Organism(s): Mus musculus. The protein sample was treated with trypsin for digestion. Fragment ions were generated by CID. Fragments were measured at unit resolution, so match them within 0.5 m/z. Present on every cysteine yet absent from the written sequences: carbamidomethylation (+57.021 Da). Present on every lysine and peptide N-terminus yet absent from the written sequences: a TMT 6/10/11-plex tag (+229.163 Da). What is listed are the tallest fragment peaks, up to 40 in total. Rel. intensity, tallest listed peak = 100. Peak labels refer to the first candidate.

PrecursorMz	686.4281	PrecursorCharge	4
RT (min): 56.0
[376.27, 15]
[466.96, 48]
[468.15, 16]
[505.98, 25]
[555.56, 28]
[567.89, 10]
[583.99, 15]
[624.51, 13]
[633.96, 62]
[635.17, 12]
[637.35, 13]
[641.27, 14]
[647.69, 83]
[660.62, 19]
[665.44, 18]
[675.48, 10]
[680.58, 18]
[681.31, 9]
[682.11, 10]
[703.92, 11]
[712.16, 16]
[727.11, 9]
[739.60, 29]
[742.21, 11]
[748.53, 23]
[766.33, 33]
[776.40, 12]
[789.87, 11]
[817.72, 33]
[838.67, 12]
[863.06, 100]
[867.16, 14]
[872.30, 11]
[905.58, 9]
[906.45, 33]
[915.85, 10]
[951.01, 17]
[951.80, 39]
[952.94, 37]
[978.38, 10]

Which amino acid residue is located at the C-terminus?
Lysine, K.

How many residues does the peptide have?
Peptide length = 18 residues.

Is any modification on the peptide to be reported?
No, there is none to report.

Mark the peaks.
  376.27 y1 +K
  466.96 y4(2+) +AQK
  567.89 y6(2+) +SD
  817.72 y11(2+)
  867.16 y12(2+) +V
  951.80 y14(2+) +GL
  505.98 b6(2+)
  555.56 b7(2+) +V
  583.99 b8(2+) +G
  748.53 b11(2+) +VTE
  906.45 b14(2+) +LSD
  624.51 y7(2+) or b9-H2O(2+)
  739.60 y9(2+) or b11-H2O(2+)
  682.11 prec-H2O(4+)

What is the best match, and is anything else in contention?
GKPVGLVGVTELSDAQKK
Confidence: 0.99

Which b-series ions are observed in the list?
b6, b7, b8, b11 and b14.

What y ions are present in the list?
y1, y4, y6, y11, y12 and y14.